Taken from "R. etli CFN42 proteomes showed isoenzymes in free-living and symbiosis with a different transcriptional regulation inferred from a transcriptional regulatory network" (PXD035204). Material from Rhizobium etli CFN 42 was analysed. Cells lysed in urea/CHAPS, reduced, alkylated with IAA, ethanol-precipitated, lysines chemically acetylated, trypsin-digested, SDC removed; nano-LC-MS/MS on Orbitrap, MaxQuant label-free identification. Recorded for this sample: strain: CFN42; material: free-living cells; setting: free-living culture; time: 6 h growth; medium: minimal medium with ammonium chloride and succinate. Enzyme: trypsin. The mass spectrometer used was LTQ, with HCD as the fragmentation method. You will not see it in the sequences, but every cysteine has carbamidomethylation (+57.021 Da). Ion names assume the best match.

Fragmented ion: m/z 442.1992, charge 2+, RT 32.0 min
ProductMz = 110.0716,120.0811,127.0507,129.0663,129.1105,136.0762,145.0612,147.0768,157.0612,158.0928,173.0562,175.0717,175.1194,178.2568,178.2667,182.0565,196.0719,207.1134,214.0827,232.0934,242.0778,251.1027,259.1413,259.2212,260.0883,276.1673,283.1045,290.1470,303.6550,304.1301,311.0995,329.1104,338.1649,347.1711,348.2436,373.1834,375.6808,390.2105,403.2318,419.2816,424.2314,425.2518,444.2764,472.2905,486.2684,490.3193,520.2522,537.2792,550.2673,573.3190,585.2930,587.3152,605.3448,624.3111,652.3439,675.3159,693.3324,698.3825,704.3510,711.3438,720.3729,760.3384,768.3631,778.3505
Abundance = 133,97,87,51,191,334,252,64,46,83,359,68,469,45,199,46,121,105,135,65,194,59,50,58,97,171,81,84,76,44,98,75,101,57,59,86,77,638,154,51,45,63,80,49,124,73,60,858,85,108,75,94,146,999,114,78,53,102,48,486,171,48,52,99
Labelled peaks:
ion	m/z
imm F	120.0811
a2	145.0612
int SS-28	147.0768
int SS-18	157.0612
y1-17	158.0928
b2	173.0562
int SS	175.0717
y1	175.1194
a3	232.0934
b3-18	242.0778
y2-17	259.1413
b3	260.0883
y2	276.1673
y5-18(2+)	303.6550
b4-18	329.1104
y6-18(2+)	347.1711
y3-17	373.1834
y7-18(2+)	375.6808
y3	390.2105
y4-17	520.2522
y4	537.2792
y5	624.3111
y6-18	693.3324
y6	711.3438
y7	768.3631
Candidate: DGSSFNTR
Conf.: firm, 99%
Modified residues: none | Elemental formula: C35H54N12O15 | Monoisotopic mass: 882.3832 Da | Precursor mass error: +0.8 ppm | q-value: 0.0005 | Residues the ladder does not order: none